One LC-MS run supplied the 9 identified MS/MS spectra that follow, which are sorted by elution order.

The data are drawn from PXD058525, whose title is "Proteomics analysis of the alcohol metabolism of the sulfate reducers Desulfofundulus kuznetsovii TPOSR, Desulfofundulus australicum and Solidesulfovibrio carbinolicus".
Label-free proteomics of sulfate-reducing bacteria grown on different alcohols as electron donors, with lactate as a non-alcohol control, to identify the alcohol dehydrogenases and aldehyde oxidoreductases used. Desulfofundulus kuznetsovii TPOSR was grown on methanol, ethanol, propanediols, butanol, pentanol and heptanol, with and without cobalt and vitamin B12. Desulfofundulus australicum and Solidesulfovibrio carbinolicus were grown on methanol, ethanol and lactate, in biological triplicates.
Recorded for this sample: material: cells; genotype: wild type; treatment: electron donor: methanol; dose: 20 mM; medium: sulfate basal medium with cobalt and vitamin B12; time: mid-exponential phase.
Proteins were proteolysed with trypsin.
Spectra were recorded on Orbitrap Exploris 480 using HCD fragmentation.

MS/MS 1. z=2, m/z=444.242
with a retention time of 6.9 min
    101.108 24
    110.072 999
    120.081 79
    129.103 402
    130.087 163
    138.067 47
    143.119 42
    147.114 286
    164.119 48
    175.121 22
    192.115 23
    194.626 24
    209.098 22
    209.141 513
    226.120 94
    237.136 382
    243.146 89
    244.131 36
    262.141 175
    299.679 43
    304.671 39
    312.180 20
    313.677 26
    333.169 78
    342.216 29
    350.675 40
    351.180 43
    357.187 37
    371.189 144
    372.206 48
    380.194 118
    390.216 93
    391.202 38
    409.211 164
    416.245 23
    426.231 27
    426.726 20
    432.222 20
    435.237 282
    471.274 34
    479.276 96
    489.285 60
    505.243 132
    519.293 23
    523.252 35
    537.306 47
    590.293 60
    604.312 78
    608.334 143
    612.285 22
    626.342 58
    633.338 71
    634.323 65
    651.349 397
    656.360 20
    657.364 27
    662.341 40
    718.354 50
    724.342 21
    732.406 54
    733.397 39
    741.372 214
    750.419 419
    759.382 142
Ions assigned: y_1 at 147.114, y_2 at 262.141, y_3 at 409.211, y_4 at 537.306, y_5 at 651.349, y_6 at 750.419, b_2 at 237.136, b_3 at 351.180, b_4 at 479.276, b_5 at 626.342, b_5^2+ at 313.677, b_6 at 741.372, b_6^2+ at 371.189, y_1-H2O at 129.103, y_1-NH3 at 130.087, y_2-H2O at 244.131, y_3-H2O at 391.202, y_4-H2O at 519.293, y_5-H2O at 633.338, y_5-NH3 at 634.323, y_6-H2O at 732.406, y_6-NH3 at 733.397, b_3-H2O at 333.169, b_5-H2O at 608.334, b_5-H2O^2+ at 304.671, b_6-NH3 at 724.342, a_2 at 209.141, p-H2O^2+ at 435.237, NK internal at 243.146, VNK internal at 342.216, NKF internal at 390.216, VNKF internal at 489.285, NKFD internal at 505.243, imm(K) at 101.108, imm(H) at 110.072, imm(F) at 120.081
Peptide call: HVNKFDK, 99%
Formula: C40H62N12O11 | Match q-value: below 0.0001

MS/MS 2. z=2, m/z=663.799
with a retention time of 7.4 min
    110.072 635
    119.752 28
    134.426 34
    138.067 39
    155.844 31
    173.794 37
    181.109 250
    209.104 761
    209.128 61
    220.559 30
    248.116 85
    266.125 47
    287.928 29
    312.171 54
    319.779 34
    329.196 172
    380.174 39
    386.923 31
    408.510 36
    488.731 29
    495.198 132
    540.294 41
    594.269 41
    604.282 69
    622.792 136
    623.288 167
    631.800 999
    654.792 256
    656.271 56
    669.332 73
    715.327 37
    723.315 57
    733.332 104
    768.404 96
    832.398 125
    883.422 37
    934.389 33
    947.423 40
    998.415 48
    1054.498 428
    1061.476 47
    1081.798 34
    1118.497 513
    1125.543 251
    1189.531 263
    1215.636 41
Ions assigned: y_3 at 329.196, y_5 at 604.282, y_6 at 733.332, y_7 at 832.398, y_8 at 947.423, y_9 at 1061.476, y_10 at 1118.497, y_11 at 1189.531, b_2 at 209.104, b_3 at 266.125, b_4 at 380.174, b_5 at 495.198, b_6 at 594.269, b_7 at 723.315, b_9 at 998.415, y_3-NH3 at 312.171, y_5-CH4SO at 540.294, y_6-CH4SO at 669.332, y_6-H2O at 715.327, y_7-CH4SO at 768.404, y_10-CH4SO at 1054.498, y_11-CH4SO at 1125.543, b_3-H2O at 248.116, a_2 at 181.109, p-CH4SO^2+ at 631.800, p-H2O^2+ at 654.792, imm(H) at 110.072
Peptide call: HAGNDVEM(+15.99)QPGR, 99%
Formula: C52H83N19O20S | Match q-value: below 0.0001

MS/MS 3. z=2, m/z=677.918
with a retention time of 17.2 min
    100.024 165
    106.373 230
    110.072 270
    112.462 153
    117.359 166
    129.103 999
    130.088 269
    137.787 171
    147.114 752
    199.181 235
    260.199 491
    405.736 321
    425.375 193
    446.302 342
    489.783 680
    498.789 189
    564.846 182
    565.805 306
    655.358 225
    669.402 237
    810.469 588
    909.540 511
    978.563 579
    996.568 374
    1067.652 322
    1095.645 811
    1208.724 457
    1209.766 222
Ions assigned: y_1 at 147.114, y_2 at 260.199, y_4 at 446.302, b_8 at 810.469, b_8^2+ at 405.736, b_9 at 909.540, b_10 at 996.568, b_10^2+ at 498.789, b_11 at 1095.645, b_12 at 1208.724, y_1-H2O at 129.103, y_1-NH3 at 130.088, b_10-H2O at 978.563, b_10-H2O^2+ at 489.783, p-NH3^2+ at 669.402
Peptide call: LRAQGGQVVSVIK, 90%
Formula: C59H107N19O17 | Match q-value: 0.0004

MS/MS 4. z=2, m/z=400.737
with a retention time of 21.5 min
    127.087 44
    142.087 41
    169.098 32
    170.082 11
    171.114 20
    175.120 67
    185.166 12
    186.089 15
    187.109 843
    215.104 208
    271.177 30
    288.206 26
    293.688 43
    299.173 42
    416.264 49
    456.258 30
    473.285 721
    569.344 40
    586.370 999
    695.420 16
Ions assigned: y_1 at 175.120, y_2 at 288.206, y_3 at 416.264, y_4 at 473.285, y_5 at 586.370, y_5^2+ at 293.688, b_2 at 215.104, y_2-NH3 at 271.177, y_4-NH3 at 456.258, y_5-NH3 at 569.344, a_2 at 187.109, IG internal at 171.114, GQ internal at 186.089, IGQ internal at 299.173
Peptide call: DVIGQLR, 99%
Formula: C34H61N11O11 | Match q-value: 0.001

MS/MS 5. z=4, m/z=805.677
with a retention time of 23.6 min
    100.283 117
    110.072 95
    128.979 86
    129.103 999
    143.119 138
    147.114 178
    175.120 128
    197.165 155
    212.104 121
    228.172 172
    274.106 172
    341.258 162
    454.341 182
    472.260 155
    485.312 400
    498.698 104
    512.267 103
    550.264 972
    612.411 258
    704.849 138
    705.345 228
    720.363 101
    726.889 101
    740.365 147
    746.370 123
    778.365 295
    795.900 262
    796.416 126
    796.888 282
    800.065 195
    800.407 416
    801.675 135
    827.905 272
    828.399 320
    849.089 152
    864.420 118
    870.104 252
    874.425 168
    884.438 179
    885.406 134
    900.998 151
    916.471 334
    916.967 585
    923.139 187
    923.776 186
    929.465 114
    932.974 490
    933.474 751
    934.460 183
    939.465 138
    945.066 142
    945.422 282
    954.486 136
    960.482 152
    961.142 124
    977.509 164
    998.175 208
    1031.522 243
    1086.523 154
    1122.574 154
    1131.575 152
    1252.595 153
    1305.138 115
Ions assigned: y_1 at 147.114, y_8^2+ at 512.267, y_10 at 1252.595, y_12^2+ at 704.849, y_13^2+ at 778.365, y_14^2+ at 827.905, y_15^2+ at 884.438, y_23^3+ at 870.104, y_26^3+ at 960.482, y_27^3+ at 998.175, b_2 at 228.172, b_3 at 341.258, b_4 at 454.341, b_6 at 612.411, y_1-H2O at 129.103, y_13-CH4SO^2+ at 746.370, y_14-CH4SO^2+ at 795.900, imm(H) at 110.072, y_12^2+ 13C at 705.345, y_14^2+ 13C at 828.399
Peptide call: KVIISAPGKNEDVTIVM(+15.99)GVNDDELRPEHK, 90%
Formula: C138H231N39O47S | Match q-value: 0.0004

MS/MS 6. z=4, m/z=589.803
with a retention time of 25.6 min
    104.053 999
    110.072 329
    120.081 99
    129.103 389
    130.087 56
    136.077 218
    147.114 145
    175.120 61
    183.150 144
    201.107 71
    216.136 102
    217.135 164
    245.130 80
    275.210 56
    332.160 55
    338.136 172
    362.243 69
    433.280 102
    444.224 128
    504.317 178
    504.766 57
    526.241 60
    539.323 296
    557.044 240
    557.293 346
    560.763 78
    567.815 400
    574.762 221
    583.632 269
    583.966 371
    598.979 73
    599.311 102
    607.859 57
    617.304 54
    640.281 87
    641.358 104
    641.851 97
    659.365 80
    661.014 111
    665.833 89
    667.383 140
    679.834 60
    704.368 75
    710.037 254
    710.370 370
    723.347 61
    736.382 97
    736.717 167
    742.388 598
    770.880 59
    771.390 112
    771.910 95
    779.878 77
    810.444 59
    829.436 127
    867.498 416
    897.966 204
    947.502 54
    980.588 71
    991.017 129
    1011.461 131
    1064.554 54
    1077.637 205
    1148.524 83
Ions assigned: y_1 at 147.114, y_2 at 275.210, y_3 at 362.243, y_4 at 433.280, y_5 at 504.317, y_6 at 667.383, y_8 at 867.498, y_9 at 980.588, y_10 at 1077.637, y_10^2+ at 539.323, y_11^2+ at 607.859, y_15^2+ at 829.436, y_16^2+ at 897.966, y_16^3+ at 598.979, y_17^2+ at 947.502, y_18^2+ at 991.017, y_18^3+ at 661.014, y_19^2+ at 1064.554, y_19^3+ at 710.037, y_20^3+ at 742.388, y_20^4+ at 557.044, b_11^2+ at 640.281, y_1-H2O at 129.103, y_1-NH3 at 130.087, a_2 at 201.107, SK internal at 216.136, PF-CO internal at 217.135, PF internal at 245.130, PFS internal at 332.160, imm(M) at 104.053, imm(H) at 110.072, imm(F) at 120.081, imm(Y) at 136.077, y_20^4+ 13C at 557.293, y_16^3+ 13C at 599.311, y_19^3+ 13C at 710.370
Peptide call: MPFSVHDNVDHPISLYAASKK, 99%
Formula: C106H162N28O31S | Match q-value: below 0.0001

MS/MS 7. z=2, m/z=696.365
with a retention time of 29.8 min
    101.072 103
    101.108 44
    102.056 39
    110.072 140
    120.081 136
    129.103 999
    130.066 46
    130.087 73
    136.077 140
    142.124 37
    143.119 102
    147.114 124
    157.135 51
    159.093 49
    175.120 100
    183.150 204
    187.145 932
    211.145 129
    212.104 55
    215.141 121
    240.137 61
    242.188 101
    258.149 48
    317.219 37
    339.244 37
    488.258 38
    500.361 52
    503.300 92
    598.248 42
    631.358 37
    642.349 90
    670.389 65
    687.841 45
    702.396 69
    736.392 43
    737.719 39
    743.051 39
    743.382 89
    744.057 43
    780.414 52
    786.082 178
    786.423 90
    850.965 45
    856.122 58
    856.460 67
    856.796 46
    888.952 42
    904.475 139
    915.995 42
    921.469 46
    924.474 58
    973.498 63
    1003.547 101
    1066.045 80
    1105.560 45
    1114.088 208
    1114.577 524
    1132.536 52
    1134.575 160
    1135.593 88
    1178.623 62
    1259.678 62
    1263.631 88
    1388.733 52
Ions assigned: y_1 at 147.114, y_3 at 317.219, y_4 at 503.300, y_5 at 631.358, y_6 at 702.396, y_7 at 904.475, y_8 at 1003.547, y_9 at 1134.575, y_10 at 1263.631, b_2 at 258.149, b_4 at 488.258, b_9 at 1132.536, y_1-H2O at 129.103, y_1-NH3 at 130.087, y_2-H2O at 242.188, b_2-H2O at 240.137, a_1 at 101.108, p-NH3^2+ at 687.841, imm(Q) at 101.072, imm(E) at 102.056, imm(W) at 159.093
Peptide call: KEMVW(+15.99)AQWGLK, 95%; or KEM(+15.99)VWAQWGLK, 5%
Formula: C65H98N16O16S

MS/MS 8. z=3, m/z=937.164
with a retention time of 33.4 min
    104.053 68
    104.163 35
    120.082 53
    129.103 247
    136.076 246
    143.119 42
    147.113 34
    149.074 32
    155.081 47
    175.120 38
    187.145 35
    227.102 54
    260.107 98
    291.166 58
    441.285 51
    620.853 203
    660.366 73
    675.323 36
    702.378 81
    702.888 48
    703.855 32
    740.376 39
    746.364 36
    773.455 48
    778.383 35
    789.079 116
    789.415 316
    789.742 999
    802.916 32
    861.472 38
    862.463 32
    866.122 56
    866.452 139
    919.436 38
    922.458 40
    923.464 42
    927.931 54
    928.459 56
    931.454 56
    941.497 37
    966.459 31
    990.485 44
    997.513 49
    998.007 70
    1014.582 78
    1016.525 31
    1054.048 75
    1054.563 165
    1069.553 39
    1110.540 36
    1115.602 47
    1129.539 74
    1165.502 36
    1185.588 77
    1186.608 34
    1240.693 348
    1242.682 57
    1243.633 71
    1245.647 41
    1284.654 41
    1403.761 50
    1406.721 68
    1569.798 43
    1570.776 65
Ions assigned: y_1 at 147.113, y_6 at 660.366, y_7 at 773.455, y_10 at 1014.582, y_12 at 1240.693, y_12^2+ at 620.853, y_13 at 1403.761, y_13^2+ at 702.378, y_25^2+ at 1284.654, b_5 at 441.285, b_10 at 1016.525, b_11 at 1115.602, b_12 at 1186.608, b_13 at 1243.633, b_14 at 1406.721, b_14^2+ at 703.855, b_15 at 1569.798, y_1-H2O at 129.103, PEAMFV internal at 675.323, imm(M) at 104.053, imm(F) at 120.082, imm(Y) at 136.076
Peptide call: LKGAAPEAMFVAGYYPEGALIADQAKK, 90%
Formula: C129H201N31O37S | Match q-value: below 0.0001

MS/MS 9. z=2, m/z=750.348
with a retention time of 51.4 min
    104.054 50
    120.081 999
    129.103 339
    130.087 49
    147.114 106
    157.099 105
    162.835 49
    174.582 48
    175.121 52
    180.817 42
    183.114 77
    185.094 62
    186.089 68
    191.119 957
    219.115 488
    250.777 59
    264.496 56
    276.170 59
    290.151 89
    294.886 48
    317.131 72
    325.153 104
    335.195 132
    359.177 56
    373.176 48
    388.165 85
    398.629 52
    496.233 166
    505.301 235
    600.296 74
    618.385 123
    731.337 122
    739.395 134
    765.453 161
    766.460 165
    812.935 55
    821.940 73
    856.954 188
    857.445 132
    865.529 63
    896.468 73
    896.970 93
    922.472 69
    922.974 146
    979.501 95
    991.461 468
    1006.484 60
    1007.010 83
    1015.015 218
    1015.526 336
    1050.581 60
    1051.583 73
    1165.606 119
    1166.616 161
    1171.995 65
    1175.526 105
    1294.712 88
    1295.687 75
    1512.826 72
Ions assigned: y_1 at 175.121, y_4 at 600.296, y_5 at 731.337, y_7 at 991.461, y_7^2+ at 496.233, y_9 at 1175.526, b_3 at 325.153, a_2 at 183.114, imm(M) at 104.054, imm(F) at 120.081
Peptide call: (-17.03)-QVNPSPYMFFMR, 90%
Formula: C70H98N16O17S2 | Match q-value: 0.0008
Likely also present: AFANMAEAFKDADVFLGLSTK/3 at m/z 749.38, with y_1 at 147.114, b_2 at 219.115, b_3 at 290.151, y_3 at 335.195, y_5 at 505.301, y_6 at 618.385, y_7 at 765.453